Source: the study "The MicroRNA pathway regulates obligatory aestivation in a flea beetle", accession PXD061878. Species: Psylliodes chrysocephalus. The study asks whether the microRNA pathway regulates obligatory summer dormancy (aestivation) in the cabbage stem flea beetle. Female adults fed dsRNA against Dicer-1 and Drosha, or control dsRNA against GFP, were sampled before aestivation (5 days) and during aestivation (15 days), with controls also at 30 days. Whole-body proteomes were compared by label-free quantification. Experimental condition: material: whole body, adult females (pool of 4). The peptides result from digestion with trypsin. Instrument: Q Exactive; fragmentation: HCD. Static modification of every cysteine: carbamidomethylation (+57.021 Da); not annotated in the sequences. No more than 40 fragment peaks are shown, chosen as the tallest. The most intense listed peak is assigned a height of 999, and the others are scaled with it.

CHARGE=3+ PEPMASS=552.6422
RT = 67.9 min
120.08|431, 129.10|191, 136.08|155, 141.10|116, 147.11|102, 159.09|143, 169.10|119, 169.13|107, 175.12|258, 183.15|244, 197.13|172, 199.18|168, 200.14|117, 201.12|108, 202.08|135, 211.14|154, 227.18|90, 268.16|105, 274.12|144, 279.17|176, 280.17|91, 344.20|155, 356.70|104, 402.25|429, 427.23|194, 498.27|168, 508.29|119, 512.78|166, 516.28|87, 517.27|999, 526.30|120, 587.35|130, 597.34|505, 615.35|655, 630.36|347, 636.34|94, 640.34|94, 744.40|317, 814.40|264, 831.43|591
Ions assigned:
F immonium: 120.08
a2: 141.10
b2: 169.10
int. PV-CO: 169.13
y1: 175.12
int. PL-CO: 183.15
int. PV: 197.13
int. TV: 201.12
int. SN: 202.08
int. PL: 211.14
b3: 268.16
int. PVF: 344.20
y3: 402.25
b5-H2O: 498.27
y9-NH3++: 512.78
b5: 516.28
y4: 517.27
a6: 587.35
b6-H2O: 597.34
b6: 615.35
y5: 630.36
y6: 744.40
y7-NH3: 814.40
y7: 831.43
Plausible peptides:
#1 APVFTVPLSNIDNLR | 0.99
Mods: none | Molecular formula: C75H122N20O22 | Error: +0.3 ppm | Backbone bonds with an ion: 10 of 14 | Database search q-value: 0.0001 | Protein match: Titin (PSYICH_LOCUS13344, A0A9P0D1M7) | Location: 3381-3395 | Precursor neutral mass: 1654.905 Da | Residues whose order the peaks leave open: A1-P2, F4-T5, P7-L8, N13-L14